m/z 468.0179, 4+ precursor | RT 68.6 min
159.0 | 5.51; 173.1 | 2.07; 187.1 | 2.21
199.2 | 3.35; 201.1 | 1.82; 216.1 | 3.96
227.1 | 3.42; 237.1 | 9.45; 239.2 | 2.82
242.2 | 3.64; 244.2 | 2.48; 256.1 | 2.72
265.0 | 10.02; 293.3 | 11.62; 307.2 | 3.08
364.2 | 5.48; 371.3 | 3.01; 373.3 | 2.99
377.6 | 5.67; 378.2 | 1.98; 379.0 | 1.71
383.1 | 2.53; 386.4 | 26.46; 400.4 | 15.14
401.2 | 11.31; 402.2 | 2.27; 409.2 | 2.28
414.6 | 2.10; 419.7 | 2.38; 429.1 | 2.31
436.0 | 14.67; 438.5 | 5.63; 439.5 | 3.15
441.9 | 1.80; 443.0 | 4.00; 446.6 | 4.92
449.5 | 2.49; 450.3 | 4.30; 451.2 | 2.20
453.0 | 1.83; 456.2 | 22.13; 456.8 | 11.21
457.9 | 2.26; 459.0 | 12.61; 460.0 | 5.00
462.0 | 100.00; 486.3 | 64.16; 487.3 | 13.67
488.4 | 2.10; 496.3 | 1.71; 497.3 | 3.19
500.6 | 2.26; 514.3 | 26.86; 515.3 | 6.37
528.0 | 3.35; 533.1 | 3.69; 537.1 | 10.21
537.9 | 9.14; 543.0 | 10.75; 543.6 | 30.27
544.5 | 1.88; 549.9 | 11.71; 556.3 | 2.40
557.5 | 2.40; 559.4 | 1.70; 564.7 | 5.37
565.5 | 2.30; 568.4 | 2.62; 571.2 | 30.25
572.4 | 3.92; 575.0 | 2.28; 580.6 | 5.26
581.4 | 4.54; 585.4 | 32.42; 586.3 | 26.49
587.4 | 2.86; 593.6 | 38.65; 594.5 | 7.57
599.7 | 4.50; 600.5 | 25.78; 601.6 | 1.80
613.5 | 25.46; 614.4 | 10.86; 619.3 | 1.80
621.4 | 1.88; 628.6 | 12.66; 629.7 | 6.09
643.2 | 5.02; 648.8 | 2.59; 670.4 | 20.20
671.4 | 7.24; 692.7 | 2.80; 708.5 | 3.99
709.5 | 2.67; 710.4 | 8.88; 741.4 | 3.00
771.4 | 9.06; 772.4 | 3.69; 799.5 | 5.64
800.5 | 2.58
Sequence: IKEDVRPIFWANRPK - very high
Molecular formula: C87H137N25O21; Matched intensity: 41%; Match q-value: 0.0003
Matched peaks: 159.0: immonium W; 242.2: b2; 244.2: y2; 293.3: b5^2 or y5^2; 386.4: y6^2; 400.4: y3; 462.0: y11^3; 486.3: b4; 487.3: b4 iso1; 514.3: y4; 515.3: y4 iso1; 543.6: y13^3; 549.9: b9^2; 585.4: y5 or b5; 741.4: b6; 771.4: y6; 772.4: y6 iso1

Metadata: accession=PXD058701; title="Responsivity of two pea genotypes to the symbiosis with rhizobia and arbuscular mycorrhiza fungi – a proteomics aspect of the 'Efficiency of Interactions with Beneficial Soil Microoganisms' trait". The specimen is from Lathyrus oleraceus. Experimental condition: strain: k-3358 (low responsive); material: root; treatment: non-inoculated control; time: 4 weeks growth; medium: non-sterile soil. The protein sample was treated with trypsin for digestion. Spectra were acquired by CID fragmentation; the instrument was LTQ Orbitrap. The fragment scans are low resolution (about ±0.5 m/z).